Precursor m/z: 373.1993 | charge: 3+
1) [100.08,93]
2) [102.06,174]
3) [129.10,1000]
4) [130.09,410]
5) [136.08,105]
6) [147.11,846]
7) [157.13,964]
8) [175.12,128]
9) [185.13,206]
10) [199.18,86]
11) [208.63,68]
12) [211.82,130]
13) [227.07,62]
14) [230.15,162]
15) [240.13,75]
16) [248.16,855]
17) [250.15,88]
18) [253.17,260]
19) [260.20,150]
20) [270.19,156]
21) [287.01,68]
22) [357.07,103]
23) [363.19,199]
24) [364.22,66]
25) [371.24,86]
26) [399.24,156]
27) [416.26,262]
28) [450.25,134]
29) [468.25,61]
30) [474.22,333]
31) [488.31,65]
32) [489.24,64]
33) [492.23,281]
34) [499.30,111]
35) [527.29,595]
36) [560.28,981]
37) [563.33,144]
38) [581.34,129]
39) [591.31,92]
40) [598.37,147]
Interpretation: LREQVEDTK
Match probability: 99%
PTMs: none
Formula: C46H80N14O18
Explained intensity: 55%
Bond coverage: 7 of 8
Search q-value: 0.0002
From protein: Negative regulator of genetic competence ClpC/MecB (clpC, P37571)
Location: 449-457
Organism: Bacillus subtilis
Observed mass: 1116.576 Da
Residues whose order the peaks leave open: L1-R2
Interpreted peaks:
* 102.06 = immonium E
* 129.10 = y1-H2O
* 130.09 = y1-NH3
* 147.11 = y1
* 230.15 = y2-H2O
* 248.16 = y2
* 253.17 = b2-NH3
* 270.19 = b2
* 363.19 = y3
* 399.24 = b3
* 474.22 = y4-H2O
* 492.23 = y4
* 499.30 = a4
* 527.29 = b4

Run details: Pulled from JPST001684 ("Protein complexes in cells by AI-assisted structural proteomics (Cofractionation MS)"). In terms of species, the sample is from Bacillus subtilis subsp. subtilis str. 168. The sample: strain: 168. Enzymatic digestion was performed using trypsin. The mass spectrometer was Q Exactive.